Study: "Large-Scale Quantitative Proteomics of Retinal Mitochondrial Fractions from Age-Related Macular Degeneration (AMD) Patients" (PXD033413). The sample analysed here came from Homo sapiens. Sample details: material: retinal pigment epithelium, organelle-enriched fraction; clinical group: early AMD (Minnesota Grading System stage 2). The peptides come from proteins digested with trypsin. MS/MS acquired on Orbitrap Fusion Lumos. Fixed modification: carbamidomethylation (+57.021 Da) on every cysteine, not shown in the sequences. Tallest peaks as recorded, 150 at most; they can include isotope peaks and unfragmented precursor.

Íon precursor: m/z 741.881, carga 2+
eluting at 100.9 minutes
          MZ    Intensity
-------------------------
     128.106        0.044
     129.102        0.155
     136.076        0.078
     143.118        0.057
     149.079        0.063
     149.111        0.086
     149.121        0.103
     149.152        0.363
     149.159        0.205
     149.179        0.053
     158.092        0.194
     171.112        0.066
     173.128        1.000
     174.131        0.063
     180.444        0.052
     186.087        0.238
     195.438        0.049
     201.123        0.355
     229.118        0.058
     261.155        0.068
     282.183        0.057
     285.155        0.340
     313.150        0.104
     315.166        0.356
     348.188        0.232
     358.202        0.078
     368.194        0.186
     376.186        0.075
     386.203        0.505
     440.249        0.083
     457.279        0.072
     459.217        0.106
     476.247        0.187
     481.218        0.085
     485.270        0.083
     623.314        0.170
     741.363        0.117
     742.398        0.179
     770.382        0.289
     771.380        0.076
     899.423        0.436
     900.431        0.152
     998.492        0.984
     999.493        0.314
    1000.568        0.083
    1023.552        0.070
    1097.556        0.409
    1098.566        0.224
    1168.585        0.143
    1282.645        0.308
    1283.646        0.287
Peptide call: TVNAVVEFFQSNK
Match probability: 0.99
Close rivals: none in contention
Mods: none
Elemental formula: C67H103N17O21
Cleavages seen: 10 of 12
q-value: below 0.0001
Protein match: Intermembrane lipid transfer protein VPS13C (VPS13C, Q709C8)
Protein positions: 640-652
Matched peaks:
y2 261.155
y3 348.188
y4 476.247
y5 623.314
y6 770.382
y7 899.423
y8 998.492
y9 1097.556
y11 1282.645
b2 201.123
b3 315.166
b4 386.203
b5 485.270
y1-H2O 129.102
y4-NH3 459.217
b4-H2O 368.194
a2 173.128
a5 457.279
internal AV-CO 143.118
internal NA-CO 158.092
internal AV 171.112
internal NA 186.087
internal VE 229.118
internal VNA 285.155
internal VEF 376.186
a2 isotope 174.131
y6 isotope 771.380
y7 isotope 900.431
y8 isotope 999.493
y9 isotope 1098.566
y11 isotope 1283.646